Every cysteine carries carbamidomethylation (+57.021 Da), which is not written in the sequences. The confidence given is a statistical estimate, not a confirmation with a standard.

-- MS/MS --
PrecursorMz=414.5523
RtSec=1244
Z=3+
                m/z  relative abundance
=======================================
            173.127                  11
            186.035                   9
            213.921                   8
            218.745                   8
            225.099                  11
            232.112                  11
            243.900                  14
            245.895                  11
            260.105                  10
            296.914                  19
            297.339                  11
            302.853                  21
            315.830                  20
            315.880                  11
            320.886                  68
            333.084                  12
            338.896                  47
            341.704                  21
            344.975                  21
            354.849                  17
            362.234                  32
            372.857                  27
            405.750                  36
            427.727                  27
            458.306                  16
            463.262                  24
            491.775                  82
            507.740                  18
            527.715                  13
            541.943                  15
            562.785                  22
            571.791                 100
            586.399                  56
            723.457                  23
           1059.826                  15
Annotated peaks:
225.099  internal SH
232.112  a2+
260.105  b2+
333.084  internal CGN(deam)
362.234  y6++
405.750  y7++
463.262  y8++
491.775  y9++
562.785  y10-H2O++
571.791  y10++
586.399  y5+
723.457  y6+
Peptide: VCGN(deam)SHGLIRK
Confidence: high
Chemical formula: C51H88N18O16S
Calculated monoisotopic mass: 1240.6346 Da
Error: +0.3 ppm
Intensity explained: 48%
Cleavages seen: 6 of 10
Order not shown by the fragments: G7-K11

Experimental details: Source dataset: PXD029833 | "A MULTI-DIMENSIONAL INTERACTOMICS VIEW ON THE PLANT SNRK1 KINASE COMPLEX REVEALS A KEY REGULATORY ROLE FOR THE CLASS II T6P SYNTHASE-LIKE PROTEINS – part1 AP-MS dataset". The sample was taken from Arabidopsis thaliana. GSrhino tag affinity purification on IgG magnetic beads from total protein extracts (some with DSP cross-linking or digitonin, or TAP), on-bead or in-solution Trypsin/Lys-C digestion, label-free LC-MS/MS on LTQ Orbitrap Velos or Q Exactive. The protein sample was treated with trypsin for digestion.